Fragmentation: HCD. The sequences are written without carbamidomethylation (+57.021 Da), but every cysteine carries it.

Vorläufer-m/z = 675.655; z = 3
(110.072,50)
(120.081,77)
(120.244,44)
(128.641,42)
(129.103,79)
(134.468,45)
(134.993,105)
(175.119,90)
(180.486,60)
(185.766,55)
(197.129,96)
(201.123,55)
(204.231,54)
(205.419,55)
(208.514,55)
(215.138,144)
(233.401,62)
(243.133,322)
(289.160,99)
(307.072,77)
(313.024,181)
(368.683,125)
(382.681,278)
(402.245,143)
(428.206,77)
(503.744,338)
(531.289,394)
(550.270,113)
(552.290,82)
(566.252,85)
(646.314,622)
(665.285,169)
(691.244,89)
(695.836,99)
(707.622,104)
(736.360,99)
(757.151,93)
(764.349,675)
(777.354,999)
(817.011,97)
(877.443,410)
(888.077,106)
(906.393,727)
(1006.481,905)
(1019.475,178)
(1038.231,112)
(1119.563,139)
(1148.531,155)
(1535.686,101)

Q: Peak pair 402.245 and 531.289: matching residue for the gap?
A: A gap of 129.044 fits glutamate (E), residue mass 129.043.

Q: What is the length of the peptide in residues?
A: It has 17 residues.

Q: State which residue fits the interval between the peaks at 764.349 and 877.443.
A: The residue matching the gap of 113.094 is leucine or isoleucine (L/I), residue mass 113.084.

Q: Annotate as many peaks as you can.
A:
y1	175.119
y2	289.160
y3	402.245
y4	531.289
y5	646.314
y6	777.354
y7	906.393
y8	1019.475
y9	1148.531
b6	665.285
b7	764.349
b7++	382.681
b8	877.443
b9	1006.481
b9++	503.744
b10	1119.563
y9-NH3++	566.252
a7	736.360
TV internal	201.123
LE-CO internal	215.138
LE internal	243.133
Imm-H	110.072

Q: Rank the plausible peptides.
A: PTVHDDVLELEMDELNR
Match confidence: confident
Competing matches: none